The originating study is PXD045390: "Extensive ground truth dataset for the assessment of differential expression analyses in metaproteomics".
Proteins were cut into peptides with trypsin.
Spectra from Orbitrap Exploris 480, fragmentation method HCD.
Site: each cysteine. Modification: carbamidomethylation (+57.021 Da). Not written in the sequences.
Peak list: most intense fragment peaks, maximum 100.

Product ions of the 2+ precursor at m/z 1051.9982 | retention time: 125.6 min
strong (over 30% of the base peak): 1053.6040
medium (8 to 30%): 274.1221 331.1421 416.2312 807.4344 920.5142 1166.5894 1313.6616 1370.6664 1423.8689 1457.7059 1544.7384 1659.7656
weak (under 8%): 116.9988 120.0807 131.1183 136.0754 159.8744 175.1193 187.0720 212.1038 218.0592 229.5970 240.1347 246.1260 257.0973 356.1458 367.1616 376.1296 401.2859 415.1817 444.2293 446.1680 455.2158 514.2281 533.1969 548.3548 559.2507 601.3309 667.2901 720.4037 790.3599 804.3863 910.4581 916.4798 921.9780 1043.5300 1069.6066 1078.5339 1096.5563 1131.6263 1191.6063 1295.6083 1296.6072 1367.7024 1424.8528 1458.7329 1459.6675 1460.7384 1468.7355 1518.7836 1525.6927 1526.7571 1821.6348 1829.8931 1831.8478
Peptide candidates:
#1 ICGIDSSGFDMISGDFLLR [99%]
Elemental formula: C91H143N23O30S2 | Mass error: +0.3 ppm | Cleavages seen: 14 of 18 | Measured neutral mass: 2101.982 Da | Order taken from the database: I1-C2, D10-M11, G14-D15
Fragment ions: 175.1193 is y1, 401.2859 is y3, 548.3548 is y4, 720.4037 is y6, 807.4344 is y7, 920.5142 is y8, 1166.5894 is y10, 1313.6616 is y11, 1370.6664 is y12, 1457.7059 is y13, 1544.7384 is y14, 1659.7656 is y15, 1829.8931 is y17, 274.1221 is b2, 331.1421 is b3, 444.2293 is b4, 559.2507 is b5, 1296.6072 is y11-NH3, 246.1260 is a2, 416.2312 is a4, 218.0592 is CG internal, 446.1680 is CGID internal, 120.0807 is immonium F